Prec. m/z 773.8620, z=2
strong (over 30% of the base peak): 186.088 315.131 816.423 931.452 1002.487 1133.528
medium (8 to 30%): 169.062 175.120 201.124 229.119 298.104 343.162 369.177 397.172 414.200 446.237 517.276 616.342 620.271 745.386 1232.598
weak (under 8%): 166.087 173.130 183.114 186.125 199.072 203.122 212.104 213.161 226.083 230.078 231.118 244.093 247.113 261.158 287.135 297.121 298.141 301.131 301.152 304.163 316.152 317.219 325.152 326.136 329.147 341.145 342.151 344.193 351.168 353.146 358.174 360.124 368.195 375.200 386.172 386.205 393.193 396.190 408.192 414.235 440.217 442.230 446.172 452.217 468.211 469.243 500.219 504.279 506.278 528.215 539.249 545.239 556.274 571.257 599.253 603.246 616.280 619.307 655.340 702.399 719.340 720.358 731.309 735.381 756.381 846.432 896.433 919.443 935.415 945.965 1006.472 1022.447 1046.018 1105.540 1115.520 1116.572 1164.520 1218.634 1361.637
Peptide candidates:
1) ANEVMADAEVAAAER (prob. 0.99)
Modified residues: none; Molecular formula: C62H103N19O25S; Calculated mass: 1545.7093 Da; Precursor error: +0.1 ppm; Explained intensity: 76%; Bond coverage: 13 of 14; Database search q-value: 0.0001; From protein: Uncharacterized protein (CHLRE_02g144850v5, A0A2K3E3V5); Stretches of unproven order: A1-N2
Ion assignments:
* 1133.528 = y11
* 1002.487 = y10
* 315.131 = b3
* 931.452 = y9
* 816.423 = y8
* 186.088 = b2
* 1232.598 = y12
* 414.200 = b4
* 616.342 = y6
* 745.386 = y7
* 201.124 = internal EV-CO
* 298.104 = b3-NH3
* 175.120 = y1
* 517.276 = y5
* 229.119 = internal EV
* 169.062 = b2-NH3
* 397.172 = b4-NH3
* 343.162 = internal NEV
* 446.237 = y4
* 244.093 = internal NE
* 375.200 = y3
* 1361.637 = y13
* 386.205 = a4
* 545.239 = b5
* 287.135 = a3
* 304.163 = y2
* 616.280 = b6
* 528.215 = b5-NH3
* 325.152 = internal NEV-H2O
* 599.253 = b6-NH3
* 1115.520 = y11-H2O
* 396.190 = b4-H2O
* 226.083 = internal NE-H2O
* 231.118 = internal VM
* 297.121 = b3-H2O
* 731.309 = b7
* 203.122 = internal VM-CO
* 358.174 = y3-NH3

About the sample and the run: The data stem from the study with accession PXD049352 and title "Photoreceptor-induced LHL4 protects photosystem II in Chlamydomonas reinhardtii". The specimen is from Chlamydomonas reinhardtii. The study examines how the LHC-like protein LHL4, induced by UV-B and blue light photoreceptor signalling in Chlamydomonas reinhardtii, protects photosystem II under light stress. Crosslinking mass spectrometry was applied to LHL4-containing blue native gel bands from thylakoids to map its interaction with monomeric photosystem II core complexes. The protein sample was treated with trypsin for digestion. The measurements were made on Orbitrap Exploris 480.